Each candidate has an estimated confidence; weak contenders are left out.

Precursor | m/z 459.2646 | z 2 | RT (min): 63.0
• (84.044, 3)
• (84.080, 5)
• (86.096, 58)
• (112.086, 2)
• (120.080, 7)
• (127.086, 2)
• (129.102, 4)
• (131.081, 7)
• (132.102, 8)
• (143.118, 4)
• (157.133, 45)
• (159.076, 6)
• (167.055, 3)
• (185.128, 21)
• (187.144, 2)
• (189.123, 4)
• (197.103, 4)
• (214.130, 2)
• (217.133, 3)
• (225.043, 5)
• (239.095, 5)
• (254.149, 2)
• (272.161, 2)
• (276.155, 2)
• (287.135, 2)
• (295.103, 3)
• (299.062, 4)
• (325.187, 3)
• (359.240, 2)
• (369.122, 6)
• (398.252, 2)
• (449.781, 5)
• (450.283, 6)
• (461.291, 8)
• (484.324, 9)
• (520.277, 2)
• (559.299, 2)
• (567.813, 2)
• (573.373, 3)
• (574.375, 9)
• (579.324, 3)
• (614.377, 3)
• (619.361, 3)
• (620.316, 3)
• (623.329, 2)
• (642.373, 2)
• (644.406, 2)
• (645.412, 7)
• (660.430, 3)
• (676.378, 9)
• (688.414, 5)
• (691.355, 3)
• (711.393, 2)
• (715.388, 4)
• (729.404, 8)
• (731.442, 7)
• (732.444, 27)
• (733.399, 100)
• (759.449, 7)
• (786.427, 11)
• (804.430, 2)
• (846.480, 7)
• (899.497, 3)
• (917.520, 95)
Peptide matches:
1) ALGRPFSGL (very strong, 99%)
Molecular formula: C42H68N12O11 | Error: +1.7 ppm | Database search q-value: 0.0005 | Precursor neutral mass: 916.515 Da | Residues the ladder does not order: P5-F6
Annotated peaks:
132.102 y1
189.123 y2
276.155 y3
520.277 y5
676.378 y6
733.399 y7
846.480 y8
185.128 b2
398.252 b4
642.373 b6
729.404 b7
786.427 b8
715.388 y7-H2O
711.393 b7-H2O
157.133 a2
614.377 a6
917.520 parent
214.130 internal GR
86.096 immonium L/I
112.086 immonium R-NH3
120.080 immonium F
Another precursor seems to contribute: ALSALTARL [z=2] - b3 272.161, y3 359.240, y5 573.373, y6 644.406, y7 731.442

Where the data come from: Species sampled: Homo sapiens. No protease step here; the peptides were measured undigested. MS used: Orbitrap Fusion.